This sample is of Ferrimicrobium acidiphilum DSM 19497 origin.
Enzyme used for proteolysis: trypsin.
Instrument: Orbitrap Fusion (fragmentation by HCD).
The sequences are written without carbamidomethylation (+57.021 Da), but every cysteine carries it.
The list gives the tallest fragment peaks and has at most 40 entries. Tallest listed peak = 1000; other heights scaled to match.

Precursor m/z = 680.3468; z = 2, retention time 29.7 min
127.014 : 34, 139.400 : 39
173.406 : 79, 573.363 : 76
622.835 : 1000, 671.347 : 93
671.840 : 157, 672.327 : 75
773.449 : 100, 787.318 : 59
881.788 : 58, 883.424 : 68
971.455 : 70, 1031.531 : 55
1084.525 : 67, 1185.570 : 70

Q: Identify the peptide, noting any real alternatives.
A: DGREEAEALLTR
Estimated confidence: very high, 99%

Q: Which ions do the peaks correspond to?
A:
573.363 → y5
622.835 → y11++
671.347 → precursor-H2O++
671.840 → precursor-NH3++
773.449 → y7
787.318 → b7
1031.531 → y9
1084.525 → b10
1185.570 → b11

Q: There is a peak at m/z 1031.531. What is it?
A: m/z 1031.531 is identified as y9, representing the last 9 residues (EEAEALLTR), charge 1+.